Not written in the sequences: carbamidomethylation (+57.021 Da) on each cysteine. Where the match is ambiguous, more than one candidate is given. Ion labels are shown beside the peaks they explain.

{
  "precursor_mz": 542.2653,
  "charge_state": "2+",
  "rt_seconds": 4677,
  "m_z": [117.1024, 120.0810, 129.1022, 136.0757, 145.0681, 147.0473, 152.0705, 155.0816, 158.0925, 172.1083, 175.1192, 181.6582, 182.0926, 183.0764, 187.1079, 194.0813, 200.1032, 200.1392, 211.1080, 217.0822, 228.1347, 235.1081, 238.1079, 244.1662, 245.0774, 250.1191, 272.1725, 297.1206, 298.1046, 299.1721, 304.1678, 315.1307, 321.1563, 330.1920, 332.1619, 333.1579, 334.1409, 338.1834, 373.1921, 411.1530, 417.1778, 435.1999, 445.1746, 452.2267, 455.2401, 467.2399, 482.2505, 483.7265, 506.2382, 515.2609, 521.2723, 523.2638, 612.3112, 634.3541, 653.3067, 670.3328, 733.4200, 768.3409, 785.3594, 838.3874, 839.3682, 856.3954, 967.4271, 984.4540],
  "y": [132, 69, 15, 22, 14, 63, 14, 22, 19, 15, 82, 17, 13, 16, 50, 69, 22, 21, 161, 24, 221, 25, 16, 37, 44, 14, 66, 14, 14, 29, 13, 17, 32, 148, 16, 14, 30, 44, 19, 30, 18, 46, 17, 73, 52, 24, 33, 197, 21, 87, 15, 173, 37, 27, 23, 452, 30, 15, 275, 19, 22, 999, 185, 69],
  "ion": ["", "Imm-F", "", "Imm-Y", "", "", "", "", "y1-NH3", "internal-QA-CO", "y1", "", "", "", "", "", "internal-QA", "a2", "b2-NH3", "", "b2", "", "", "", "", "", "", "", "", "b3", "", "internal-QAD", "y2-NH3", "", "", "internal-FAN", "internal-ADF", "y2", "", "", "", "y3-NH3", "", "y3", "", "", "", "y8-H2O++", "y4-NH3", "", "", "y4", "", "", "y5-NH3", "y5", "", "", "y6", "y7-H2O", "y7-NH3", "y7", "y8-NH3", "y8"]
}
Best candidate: VQADFANYR
Est. probability: 0.99
Modified residues: none
Chemical formula: C48H70N14O15
Theoretical neutral mass: 1082.5145 Da
Explained intensity: 73%
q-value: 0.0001
From protein: Protein GrpE (grpE, P9WMT5)
Organism: Mycobacterium tuberculosis
Neutral mass: 1082.516 Da
Stretches of unproven order: none

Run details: The biological material was derived from Mycobacterium tuberculosis H37Rv. The protease here was trypsin. Spectra were acquired on Orbitrap Eclipse.